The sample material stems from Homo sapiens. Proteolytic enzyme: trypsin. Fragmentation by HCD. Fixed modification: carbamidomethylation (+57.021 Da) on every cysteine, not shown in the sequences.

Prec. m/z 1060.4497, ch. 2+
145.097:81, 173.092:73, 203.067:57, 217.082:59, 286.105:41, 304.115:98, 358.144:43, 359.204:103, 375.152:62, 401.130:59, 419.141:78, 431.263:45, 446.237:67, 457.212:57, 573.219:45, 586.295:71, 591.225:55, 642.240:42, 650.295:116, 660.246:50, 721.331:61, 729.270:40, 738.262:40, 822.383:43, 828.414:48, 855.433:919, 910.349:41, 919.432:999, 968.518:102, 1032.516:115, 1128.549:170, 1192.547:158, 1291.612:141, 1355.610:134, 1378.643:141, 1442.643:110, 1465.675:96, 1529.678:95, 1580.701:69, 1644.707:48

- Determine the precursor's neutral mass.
  First m/z − 1.00728, then × 2: 2118.885 Da.

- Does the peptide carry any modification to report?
  Yes. On the peptide: oxidation on M16.

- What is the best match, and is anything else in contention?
  TASDTDSSYCIPTAGM(ox)SPSR
Certainty: high, 99%
Alternative assignments: none

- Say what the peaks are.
  y_9 919.432
y_9-CH4SO 855.433
y_11-CH4SO 1128.549
y_11 1192.547
y_12-CH4SO 1291.612
y_13-CH4SO 1378.643
y_12 1355.610
y_6 650.295
y_10 1032.516
y_13 1442.643
y_3 359.204
y_10-CH4SO 968.518
internal-SDT 304.115
y_14-CH4SO 1465.675
y_14 1529.678
a_2 145.097
internal-SDTD 419.141
b_2 173.092
y_6-CH4SO 586.295
y_15-CH4SO 1580.701
y_4 446.237
b_4 375.152
y_7 721.331
internal-DT 217.082
internal-SD 203.067
b_6 591.225
b_7-H2O 660.246
y_15 1644.707
b_6-H2O 573.219
y_8 822.383
internal-SDT-H2O 286.105
b_9-H2O 910.349

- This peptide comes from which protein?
  GRB2-associated-binding protein 1 (GAB1, Q13480), residues 365 to 384.